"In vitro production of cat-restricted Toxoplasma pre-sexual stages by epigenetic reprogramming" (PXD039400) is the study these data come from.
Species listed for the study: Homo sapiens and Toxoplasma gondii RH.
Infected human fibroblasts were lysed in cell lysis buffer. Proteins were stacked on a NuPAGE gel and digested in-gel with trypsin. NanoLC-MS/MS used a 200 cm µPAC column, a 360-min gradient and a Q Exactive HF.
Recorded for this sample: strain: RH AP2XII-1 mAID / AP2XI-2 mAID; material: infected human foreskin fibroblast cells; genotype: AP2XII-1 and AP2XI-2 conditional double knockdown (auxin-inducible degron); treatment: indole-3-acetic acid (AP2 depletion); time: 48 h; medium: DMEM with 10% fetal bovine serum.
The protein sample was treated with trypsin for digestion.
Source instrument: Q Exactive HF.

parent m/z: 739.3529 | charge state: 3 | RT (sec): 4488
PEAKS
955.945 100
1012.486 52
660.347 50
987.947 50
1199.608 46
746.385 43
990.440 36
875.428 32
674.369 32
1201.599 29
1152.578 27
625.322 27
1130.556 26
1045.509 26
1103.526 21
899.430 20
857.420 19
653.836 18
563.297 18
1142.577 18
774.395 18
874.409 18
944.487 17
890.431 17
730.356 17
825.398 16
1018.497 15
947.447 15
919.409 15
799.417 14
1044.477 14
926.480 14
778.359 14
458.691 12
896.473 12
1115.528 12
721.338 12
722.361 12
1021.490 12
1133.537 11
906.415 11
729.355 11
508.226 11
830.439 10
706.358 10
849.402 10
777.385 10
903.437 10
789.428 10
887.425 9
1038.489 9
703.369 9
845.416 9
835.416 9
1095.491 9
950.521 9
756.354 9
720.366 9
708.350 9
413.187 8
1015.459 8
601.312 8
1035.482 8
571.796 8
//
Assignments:
ion	m/z
y5	563.30
y6	660.35
y7	774.40
y8	903.44
y15^2+	906.42
y16^2+	987.95
y17^2+	1044.48
b17^2+	1021.49
y10-CH4SO	1133.54
y15-CH4SO^2+	874.41
y16-CH4SO^2+	955.95
y17-H2O^2+	1035.48
b17-H2O^2+	1012.49
Best candidate: KLYIDRDDFM(ox)ENPPAGYR
Assignment confidence: 90%
Close rivals: none
Mods: oxidation on M10
Precursor mass error: +0.0 ppm
Explained intensity: 31%
Bonds covered: 8 of 17
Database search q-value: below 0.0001
Protein match: glutamine--tRNA ligase (BN1205_007070, B6KTZ0)
Residues: 630-647
Protein's organism: Toxoplasma gondii
Precursor neutral mass: 2215.037 Da
Order not fixed by the main ion series: I4-M10, P14-Y17
Apparently also in the isolation window: M(ox)RHDTVC(cam)VVLADQDLDEGK (3+), giving b6 756.35, y8 919.41, y9 990.44, y10 1103.53